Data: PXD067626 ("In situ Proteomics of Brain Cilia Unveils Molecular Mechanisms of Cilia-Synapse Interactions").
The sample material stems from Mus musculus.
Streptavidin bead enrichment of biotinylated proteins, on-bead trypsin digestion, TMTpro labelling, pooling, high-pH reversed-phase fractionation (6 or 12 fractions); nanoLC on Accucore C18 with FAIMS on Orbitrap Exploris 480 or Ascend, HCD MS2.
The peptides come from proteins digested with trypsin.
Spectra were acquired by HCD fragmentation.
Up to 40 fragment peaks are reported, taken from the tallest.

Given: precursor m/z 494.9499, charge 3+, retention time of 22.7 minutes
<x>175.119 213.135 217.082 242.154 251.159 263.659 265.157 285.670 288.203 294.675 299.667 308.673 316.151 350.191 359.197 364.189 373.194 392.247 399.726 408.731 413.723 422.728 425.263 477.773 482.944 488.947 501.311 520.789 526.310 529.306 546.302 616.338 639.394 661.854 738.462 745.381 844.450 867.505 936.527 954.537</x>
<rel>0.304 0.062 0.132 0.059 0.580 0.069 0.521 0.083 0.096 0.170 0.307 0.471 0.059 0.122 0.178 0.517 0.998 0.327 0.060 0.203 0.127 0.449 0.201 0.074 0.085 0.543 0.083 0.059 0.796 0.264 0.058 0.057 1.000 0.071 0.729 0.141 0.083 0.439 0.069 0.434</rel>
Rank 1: (+304.21)-SHSEVITHLR, firm
Modified residues: a TMTpro tag on the N-terminus
Chemical formula: C58[13C]7H108N18[15N]2O19
Precursor mass error: +0.2 ppm
Matched intensity: 85%
Bonds covered: 9 of 9
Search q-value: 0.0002
Protein's organism: Mus musculus
Neutral mass: 1481.828 Da
Fragment ions:
- y1, 175.119
- y3²⁺, 213.135
- int SE, 217.082
- y4²⁺, 263.659
- b2²⁺, 265.157
- y2, 288.203
- b3-H2O²⁺, 299.667
- b3²⁺, 308.673
- int SEV, 316.151
- b4-H2O²⁺, 364.189
- b4²⁺, 373.194
- b1, 392.247
- b5-H2O²⁺, 413.723
- b5²⁺, 422.728
- y3, 425.263
- y8²⁺, 477.773
- precursor-H2O³⁺, 488.947
- a2, 501.311
- b7-H2O²⁺, 520.789
- y4, 526.310
- b2, 529.306
- y9²⁺, 546.302
- b3, 616.338
- y5, 639.394
- y6, 738.462
- b4, 745.381
- b5, 844.450
- y7, 867.505
- y8-H2O, 936.527
- y8, 954.537